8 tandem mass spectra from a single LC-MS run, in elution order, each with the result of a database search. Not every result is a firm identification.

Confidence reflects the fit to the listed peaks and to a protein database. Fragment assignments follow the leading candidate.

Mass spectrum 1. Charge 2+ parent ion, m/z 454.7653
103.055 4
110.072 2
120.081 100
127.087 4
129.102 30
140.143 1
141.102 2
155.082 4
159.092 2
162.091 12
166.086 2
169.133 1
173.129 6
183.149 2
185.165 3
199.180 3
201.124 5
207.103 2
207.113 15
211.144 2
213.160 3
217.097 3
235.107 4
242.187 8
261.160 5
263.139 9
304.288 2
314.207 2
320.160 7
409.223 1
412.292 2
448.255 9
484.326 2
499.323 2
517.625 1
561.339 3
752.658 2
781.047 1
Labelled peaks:
  166.086 y1 +F
  263.139 y2 +P
  320.160 y3 +G
  448.255 y4 +K
  561.339 y5 +L
  235.107 b2 +FS
  217.097 b2-H2O
  207.113 a2
  127.087 internal-GP-CO
  155.082 internal-GP
  173.129 internal-SL-CO
  201.124 internal-SL
  242.187 internal-LK
  314.207 internal-SLL
  412.292 internal-LLKG
  120.081 imm F
Sequences that fit:
#1 FSLLKGPF | confident
Error: -0.8 ppm
Share of listed intensity explained: 68%

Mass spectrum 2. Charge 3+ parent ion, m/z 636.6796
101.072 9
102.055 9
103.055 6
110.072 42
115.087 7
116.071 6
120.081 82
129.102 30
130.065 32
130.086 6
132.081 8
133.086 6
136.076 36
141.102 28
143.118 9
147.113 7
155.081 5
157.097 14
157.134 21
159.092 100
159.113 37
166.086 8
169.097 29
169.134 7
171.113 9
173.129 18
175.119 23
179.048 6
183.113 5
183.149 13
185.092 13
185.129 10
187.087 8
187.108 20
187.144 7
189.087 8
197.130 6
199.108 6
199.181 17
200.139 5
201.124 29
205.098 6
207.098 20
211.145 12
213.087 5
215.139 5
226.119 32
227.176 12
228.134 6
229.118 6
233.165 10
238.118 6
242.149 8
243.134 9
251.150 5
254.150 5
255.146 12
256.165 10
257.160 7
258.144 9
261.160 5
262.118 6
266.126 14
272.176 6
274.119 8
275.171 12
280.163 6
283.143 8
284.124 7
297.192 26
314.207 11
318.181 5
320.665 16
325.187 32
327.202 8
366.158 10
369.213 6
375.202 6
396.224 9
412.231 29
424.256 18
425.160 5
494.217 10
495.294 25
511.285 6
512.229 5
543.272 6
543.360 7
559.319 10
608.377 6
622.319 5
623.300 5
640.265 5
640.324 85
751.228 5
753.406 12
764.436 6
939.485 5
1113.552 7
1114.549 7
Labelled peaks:
  147.113 y1 +K
  275.171 y2 +Q
  412.231 y3 +H
  543.272 y4 +M
  640.324 y5 +P
  320.665 y5++
  753.406 y6 +L
  939.485 y7 +W
  1113.552 y9 +SS
  187.108 b2 +VS
  511.285 b6
  129.102 y1-H2O
  130.086 y1-NH3
  257.160 y2-H2O
  258.144 y2-NH3
  623.300 y5-NH3
  169.097 b2-H2O
  159.113 a2
  256.165 a3
  226.119 internal-PAG
  228.134 internal-AGV
  325.187 internal-PAGV
  327.202 internal-AGVV
  366.158 internal-PMH
  424.256 internal-PAGVV
  494.217 internal-PMHQ
  495.294 internal-PAGVVA
  101.072 imm Q
  110.072 imm H
  159.092 imm W
  1114.549 y9 iso1
Sequences that fit:
#1 VSPAGVVALSSWLPMHQK selected as M+1 | confident
Share of listed intensity explained: 46%

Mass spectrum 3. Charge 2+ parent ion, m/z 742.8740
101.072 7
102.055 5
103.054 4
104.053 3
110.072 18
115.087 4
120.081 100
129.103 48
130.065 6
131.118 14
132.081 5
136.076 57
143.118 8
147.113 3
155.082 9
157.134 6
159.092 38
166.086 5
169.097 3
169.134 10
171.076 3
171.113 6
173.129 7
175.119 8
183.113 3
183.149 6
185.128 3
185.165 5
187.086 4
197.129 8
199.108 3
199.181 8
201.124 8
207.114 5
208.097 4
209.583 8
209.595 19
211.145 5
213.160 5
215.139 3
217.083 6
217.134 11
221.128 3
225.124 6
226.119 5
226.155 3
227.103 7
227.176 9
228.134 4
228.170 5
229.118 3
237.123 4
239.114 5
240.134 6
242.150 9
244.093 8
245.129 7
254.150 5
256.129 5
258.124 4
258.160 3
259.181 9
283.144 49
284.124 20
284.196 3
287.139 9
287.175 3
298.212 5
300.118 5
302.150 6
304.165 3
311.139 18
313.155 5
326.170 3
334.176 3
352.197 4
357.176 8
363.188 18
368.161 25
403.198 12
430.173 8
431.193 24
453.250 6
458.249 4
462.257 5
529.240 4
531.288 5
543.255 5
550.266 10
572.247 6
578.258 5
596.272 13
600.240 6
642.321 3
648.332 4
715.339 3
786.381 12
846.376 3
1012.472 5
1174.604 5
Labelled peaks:
  363.188 y3 +KES
  462.257 y4 +V
  648.332 y5 +W
  1174.604 y10
  311.139 b2 +FY
  368.161 b3 +G
  217.083 y2-H2O
  283.144 a2
  284.196 internal-GII
  334.176 internal-YGI
  357.176 internal-IDQ
  430.173 internal-DQW
  529.240 internal-DQWV
  543.255 internal-IDQW
  101.072 imm Q
  102.055 imm E
  120.081 imm F
  136.076 imm Y
  159.092 imm W
Sequences that fit:
#1 FYGIIDQWVKES | tentative

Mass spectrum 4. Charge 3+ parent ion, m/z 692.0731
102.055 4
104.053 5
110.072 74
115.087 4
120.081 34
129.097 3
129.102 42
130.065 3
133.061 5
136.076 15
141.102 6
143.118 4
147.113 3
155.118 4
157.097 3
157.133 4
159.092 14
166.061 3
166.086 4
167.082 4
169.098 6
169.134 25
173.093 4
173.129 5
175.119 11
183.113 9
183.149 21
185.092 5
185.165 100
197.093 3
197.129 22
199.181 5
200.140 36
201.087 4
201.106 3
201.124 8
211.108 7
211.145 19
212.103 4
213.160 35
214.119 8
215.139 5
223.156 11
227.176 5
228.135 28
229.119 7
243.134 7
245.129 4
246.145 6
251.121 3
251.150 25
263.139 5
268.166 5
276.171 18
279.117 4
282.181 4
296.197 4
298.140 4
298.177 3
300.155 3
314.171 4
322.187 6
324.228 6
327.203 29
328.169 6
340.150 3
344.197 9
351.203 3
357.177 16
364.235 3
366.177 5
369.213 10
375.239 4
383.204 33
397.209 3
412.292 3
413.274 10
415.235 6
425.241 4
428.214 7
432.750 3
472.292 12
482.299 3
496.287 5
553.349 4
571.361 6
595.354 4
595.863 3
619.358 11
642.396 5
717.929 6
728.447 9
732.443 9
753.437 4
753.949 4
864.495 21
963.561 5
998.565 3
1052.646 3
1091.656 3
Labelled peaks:
  133.061 y1 +N
  246.145 y2 +L
  383.204 y3 +H
  496.287 y4 +I
  864.495 y8
  432.750 y8++
  963.561 y9 +V
  1091.656 y10 +K
  717.929 y13++ +PVF
  213.160 b2 +LV
  327.203 b3 +N
  228.135 y2-H2O
  229.119 y2-NH3
  366.177 y3-NH3
  185.165 a2
  268.166 internal-APV
  298.140 internal-EAP
  298.177 internal-PSL
  314.171 internal-LEA
  322.187 internal-AIH
  344.197 internal-PVF
  357.177 internal-NLE
  364.235 internal-IHL
  369.213 internal-PSLA
  375.239 internal-VFK
  397.209 internal-EAPV
  415.235 internal-APVF
  428.214 internal-NLEA
  472.292 internal-PVFK
  482.299 internal-PSLAI
  571.361 internal-PVFKV
  619.358 internal-PSLAIH
  102.055 imm E
  110.072 imm H
  120.081 imm F
Sequences that fit:
#1 LVNLEAPVFKVPSLAIHLN | confident
Error: -0.6 ppm
Share of listed intensity explained: 51%

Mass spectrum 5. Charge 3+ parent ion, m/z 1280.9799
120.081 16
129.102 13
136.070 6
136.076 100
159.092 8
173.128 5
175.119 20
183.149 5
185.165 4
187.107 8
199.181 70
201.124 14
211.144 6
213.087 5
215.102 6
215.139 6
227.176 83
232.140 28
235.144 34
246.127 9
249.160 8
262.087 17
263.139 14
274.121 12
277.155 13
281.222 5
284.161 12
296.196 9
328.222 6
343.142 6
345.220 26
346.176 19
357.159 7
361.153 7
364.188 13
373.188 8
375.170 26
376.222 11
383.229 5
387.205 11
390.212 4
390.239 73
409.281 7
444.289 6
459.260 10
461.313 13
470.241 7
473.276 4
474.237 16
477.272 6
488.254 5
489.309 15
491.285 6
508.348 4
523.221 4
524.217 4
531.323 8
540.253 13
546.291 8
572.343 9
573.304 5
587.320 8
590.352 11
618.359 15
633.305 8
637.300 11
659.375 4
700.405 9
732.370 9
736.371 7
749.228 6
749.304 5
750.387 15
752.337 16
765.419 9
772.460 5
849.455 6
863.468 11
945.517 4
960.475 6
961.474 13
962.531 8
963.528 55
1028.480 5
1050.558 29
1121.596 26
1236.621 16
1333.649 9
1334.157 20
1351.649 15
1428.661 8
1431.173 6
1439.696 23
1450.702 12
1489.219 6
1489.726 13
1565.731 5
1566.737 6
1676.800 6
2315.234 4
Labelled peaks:
  175.119 y1 +R
  232.140 y2 +G
  345.220 y3 +I
  444.289 y4 +V
  531.323 y5 +S
  618.359 y6 +S
  765.419 y7 +F
  963.528 y9 +PT
  1050.558 y10 +S
  1121.596 y11 +A
  1236.621 y12 +D
  1351.649 y13 +D
  1450.702 y14 +V
  1565.731 y15 +D
  1333.649 y25++
  1439.696 y27++ +PD
  1489.219 y28++ +V
  227.176 b2 +LL
  390.239 b3 +Y
  489.309 b4 +V
  590.352 b5 +T
  750.387 b6 +C[+57.0215]
  863.468 b7 +I
  962.531 b8 +V
  849.455 y8-NH3
  945.517 y9-H2O
  1431.173 y27-NH3++
  572.343 b5-H2O
  732.370 b6-H2O
  199.181 a2
  461.313 a4
  173.128 internal-VT-CO
  187.107 internal-SV
  201.124 internal-VT
  213.087 internal-PD
  215.102 internal-VD
  235.144 internal-YV-CO
  246.127 internal-C[+57.0215]I-CO
  249.160 internal-LY-CO
  262.087 internal-TC[+57.0215]
  263.139 internal-YV
  274.121 internal-C[+57.0215]I
  277.155 internal-LY
  343.142 internal-VTC[+57.0215]-H2O
  346.176 internal-PTF
  357.159 internal-TC[+57.0215]I-H2O
  361.153 internal-VTC[+57.0215]
  364.188 internal-YVT
  373.188 internal-C[+57.0215]IV
  375.170 internal-TC[+57.0215]I
  376.222 internal-LYV
  470.241 internal-C[+57.0215]IVP
  474.237 internal-VTC[+57.0215]I
  477.272 internal-LYVT
  524.217 internal-YVTC[+57.0215]
  540.253 internal-PDGNR
  637.300 internal-PDGNRP
  120.081 imm F
  136.076 imm Y
  1334.157 y25++ iso1
  1489.726 y28++ iso1
  1566.737 y15 iso1
Sequences that fit:
#1 LLYVTC[+57.0215]IVPDGNRPDYLSVVDVDDASPTFSSVIGR selected as M+1 | fairly confident
Share of listed intensity explained: 81%

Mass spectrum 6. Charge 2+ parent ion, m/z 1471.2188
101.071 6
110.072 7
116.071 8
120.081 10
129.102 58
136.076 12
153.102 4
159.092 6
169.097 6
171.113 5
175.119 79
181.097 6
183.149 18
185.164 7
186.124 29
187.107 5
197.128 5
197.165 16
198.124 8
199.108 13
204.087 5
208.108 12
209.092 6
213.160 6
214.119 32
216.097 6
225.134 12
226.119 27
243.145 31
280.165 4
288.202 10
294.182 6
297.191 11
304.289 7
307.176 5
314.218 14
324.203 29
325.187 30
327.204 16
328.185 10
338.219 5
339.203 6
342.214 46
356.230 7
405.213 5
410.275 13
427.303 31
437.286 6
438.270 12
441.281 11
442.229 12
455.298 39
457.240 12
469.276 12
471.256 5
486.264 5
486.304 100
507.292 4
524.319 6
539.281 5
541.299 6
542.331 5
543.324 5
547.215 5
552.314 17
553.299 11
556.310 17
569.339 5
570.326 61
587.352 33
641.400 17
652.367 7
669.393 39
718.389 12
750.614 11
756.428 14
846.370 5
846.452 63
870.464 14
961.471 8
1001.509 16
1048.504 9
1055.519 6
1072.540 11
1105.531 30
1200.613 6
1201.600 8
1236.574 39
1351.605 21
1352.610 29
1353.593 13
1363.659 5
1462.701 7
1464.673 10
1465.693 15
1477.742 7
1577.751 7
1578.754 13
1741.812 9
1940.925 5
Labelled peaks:
  175.119 y1 +R
  288.202 y2 +I
  486.304 y4 +PT
  587.352 y5 +T
  718.389 y6 +M
  846.452 y7 +Q
  961.471 y8 +D
  1048.504 y9 +S
  1105.531 y10 +G
  1236.574 y11 +M
  1351.605 y12 +D
  1464.673 y13 +I
  1577.751 y14 +L
  243.145 b2 +KN
  342.214 b3 +V
  455.298 b4 +I
  570.326 b5 +D
  669.393 b6 +V
  756.428 b7 +S
  870.464 b8 +N
  1001.509 b9 +M
  1072.540 b10 +A
  1200.613 b11 +Q
  1363.659 b12 +Y
  469.276 y4-NH3
  569.339 y5-H2O
  225.134 b2-H2O
  226.119 b2-NH3
  324.203 b3-H2O
  325.187 b3-NH3
  437.286 b4-H2O
  438.270 b4-NH3
  552.314 b5-H2O
  553.299 b5-NH3
  652.367 b6-NH3
  1055.519 b10-NH3
  314.218 a3
  427.303 a4
  542.331 a5
  641.400 a6
  169.097 internal-VS-H2O
  171.113 internal-TP-CO
  181.097 internal-TP-H2O
  185.164 internal-VI-CO
  186.124 internal-NV-CO
  187.107 internal-VS
  199.108 internal-TP
  213.160 internal-VI
  214.119 internal-NV
  327.204 internal-NVI
  328.185 internal-VID
  405.213 internal-QYL
  442.229 internal-NVID
  101.071 imm Q
  136.076 imm Y
  1352.610 y12 iso1
  1578.754 y14 iso1
Sequences that fit:
#1 KNVIDVSNMAQYLIDMGSDQMTPTIR selected as M+1 | confident
Share of listed intensity explained: 75%

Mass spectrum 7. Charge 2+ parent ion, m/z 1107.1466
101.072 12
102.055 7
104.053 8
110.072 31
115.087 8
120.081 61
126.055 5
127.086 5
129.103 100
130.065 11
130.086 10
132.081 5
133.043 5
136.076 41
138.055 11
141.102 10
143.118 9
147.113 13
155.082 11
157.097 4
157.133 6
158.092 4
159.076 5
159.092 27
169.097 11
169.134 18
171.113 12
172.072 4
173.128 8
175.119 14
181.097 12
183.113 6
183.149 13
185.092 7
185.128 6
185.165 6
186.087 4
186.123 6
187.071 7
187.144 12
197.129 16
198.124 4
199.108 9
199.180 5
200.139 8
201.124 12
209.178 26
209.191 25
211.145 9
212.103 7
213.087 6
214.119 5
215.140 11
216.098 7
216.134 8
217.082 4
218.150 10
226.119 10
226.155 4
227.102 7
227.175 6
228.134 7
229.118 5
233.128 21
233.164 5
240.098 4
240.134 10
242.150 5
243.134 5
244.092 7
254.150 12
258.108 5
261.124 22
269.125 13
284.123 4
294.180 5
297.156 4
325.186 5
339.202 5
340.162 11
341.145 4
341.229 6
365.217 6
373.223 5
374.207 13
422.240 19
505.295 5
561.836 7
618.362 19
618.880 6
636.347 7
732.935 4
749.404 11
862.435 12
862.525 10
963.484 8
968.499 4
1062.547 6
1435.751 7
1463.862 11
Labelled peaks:
  147.113 y1 +K
  218.150 y2 +A
  365.217 y3 +F
  422.240 y4 +G
  618.362 y6 +PV
  749.404 y7 +M
  185.128 b2 +LA
  341.229 b3 +R
  862.525 b8
  561.836 b10++ +FL
  1463.862 b13 +LID
  129.103 y1-H2O
  130.086 y1-NH3
  200.139 y2-H2O
  201.124 y2-NH3
  157.133 a2
  104.053 imm M
  120.081 imm F
Sequences that fit:
#1 LARPLPVDFLLIDMPVGFAK selected as M+1 | fairly confident
Share of listed intensity explained: 30%

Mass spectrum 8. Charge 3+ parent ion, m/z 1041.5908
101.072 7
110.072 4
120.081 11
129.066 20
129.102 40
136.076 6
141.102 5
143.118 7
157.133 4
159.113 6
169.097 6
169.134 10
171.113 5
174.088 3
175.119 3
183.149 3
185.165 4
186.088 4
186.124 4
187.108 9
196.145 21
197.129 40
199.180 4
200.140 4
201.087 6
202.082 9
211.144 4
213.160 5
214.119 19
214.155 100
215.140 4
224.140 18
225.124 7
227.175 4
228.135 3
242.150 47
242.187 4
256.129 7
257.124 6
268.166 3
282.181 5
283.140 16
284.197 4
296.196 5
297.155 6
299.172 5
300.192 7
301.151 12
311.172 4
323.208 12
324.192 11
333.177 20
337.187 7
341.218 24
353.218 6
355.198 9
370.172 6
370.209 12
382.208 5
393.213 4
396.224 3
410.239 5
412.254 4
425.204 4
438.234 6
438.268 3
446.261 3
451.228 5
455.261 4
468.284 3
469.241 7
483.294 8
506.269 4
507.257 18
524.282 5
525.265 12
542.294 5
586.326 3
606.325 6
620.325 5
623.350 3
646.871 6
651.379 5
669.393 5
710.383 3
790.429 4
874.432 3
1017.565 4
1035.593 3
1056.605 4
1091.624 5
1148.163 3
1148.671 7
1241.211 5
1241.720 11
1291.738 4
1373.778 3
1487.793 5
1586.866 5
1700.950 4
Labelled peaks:
  333.177 y3 +KGE
  446.261 y4 +L
  620.325 y6 +SS
  790.429 y8 +GL
  1017.565 y10 +RA
  1487.793 y14
  1586.866 y15 +V
  1091.624 y21++
  1148.163 y22++ +I
  1241.211 y24++ +SV
  242.150 b2 +QI
  341.218 b3 +V
  455.261 b4 +N
  542.294 b5 +S
  224.140 b2-H2O
  225.124 b2-NH3
  323.208 b3-H2O
  324.192 b3-NH3
  438.234 b4-NH3
  524.282 b5-H2O
  525.265 b5-NH3
  623.350 b6-H2O
  710.383 b7-H2O
  1291.738 b13-H2O
  101.072 a1
  214.155 a2
  1035.593 precursor-NH3+++
  257.124 internal-AAN
  282.181 internal-SVI-H2O
  283.140 internal-VNS-H2O
  284.197 internal-VIA
  299.172 internal-ANL
  300.192 internal-SVI
  301.151 internal-VNS
  370.209 internal-IAAN
  412.254 internal-ANLL
  1148.671 y22++ iso1
  1241.720 y24++ iso1
Sequences that fit:
#1 QIVNSVSVIAANLLLVDEILRAGLSSLKGE selected as M+1 | tentative
#2 QIVNSVSVIAAN[+0.9840]LLLVDEILRAGLSSLKGE | doubtful
The 1 Da shift has two readings: isotope or deamidation.

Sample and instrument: Sample organism: Macrostomum lignano. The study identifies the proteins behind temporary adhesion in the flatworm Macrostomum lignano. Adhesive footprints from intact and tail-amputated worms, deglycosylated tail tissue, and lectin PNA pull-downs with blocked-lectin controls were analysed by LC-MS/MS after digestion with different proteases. Sample details: strain: DV1. The sample was digested using trypsin. MS/MS on Q Exactive, fragmentation by HCD.